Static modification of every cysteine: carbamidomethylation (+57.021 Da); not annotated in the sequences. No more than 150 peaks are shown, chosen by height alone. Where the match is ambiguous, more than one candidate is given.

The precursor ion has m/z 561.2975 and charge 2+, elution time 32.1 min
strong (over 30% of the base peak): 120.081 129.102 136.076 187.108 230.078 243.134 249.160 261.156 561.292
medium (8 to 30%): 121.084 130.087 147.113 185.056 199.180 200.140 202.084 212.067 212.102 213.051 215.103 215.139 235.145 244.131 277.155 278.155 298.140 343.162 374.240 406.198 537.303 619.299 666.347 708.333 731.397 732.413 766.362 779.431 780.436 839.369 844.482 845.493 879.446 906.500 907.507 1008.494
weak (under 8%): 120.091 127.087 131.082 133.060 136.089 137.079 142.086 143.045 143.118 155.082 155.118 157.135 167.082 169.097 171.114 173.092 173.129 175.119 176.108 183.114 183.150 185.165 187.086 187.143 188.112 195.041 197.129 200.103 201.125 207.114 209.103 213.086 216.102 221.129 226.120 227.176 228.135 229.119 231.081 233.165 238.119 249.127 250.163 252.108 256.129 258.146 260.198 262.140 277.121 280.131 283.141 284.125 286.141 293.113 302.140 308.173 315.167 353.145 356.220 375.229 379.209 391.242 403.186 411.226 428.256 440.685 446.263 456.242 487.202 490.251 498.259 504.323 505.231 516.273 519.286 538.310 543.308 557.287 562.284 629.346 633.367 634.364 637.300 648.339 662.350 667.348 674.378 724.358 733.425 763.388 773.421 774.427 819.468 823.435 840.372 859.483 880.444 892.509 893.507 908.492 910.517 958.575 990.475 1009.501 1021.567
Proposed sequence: DNILEYINK
Conf.: 0.99
Mass error: +3.6 ppm | Cleavages seen: 7 of 8 | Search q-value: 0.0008 | Neutral mass: 1120.580 Da | Residues the ladder does not order: D1-N2
Peak assignments: 147.113 -> y1, 261.156 -> y2, 374.240 -> y3, 537.303 -> y4, 666.347 -> y5, 779.431 -> y6, 892.509 -> y7, 230.078 -> b2, 343.162 -> b3, 456.242 -> b4, 129.102 -> y1-H2O, 130.087 -> y1-NH3, 244.131 -> y2-NH3, 648.339 -> y5-H2O, 212.067 -> b2-H2O, 213.051 -> b2-NH3, 202.084 -> a2, 315.167 -> a3, 356.220 -> int(ILE), 406.198 -> int(LEY), 519.286 -> int(ILEY), 136.076 -> Y immonium, 137.079 -> Y immonium isotope, 231.081 -> b2 isotope, 538.310 -> y4 isotope, 667.348 -> y5 isotope, 780.436 -> y6 isotope, 893.507 -> y7 isotope

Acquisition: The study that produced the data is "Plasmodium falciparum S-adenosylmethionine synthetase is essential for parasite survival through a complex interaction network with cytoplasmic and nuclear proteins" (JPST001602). Experimental condition: organism: Plasmodium falciparum; strain: NF54; extract: streptavidin pull-down of biotinylated proteins; method: nanoLC-MS/MS Orbitrap Exploris 480 DDA positive mode. The digesting enzyme was trypsin. Precursors were fragmented using HCD.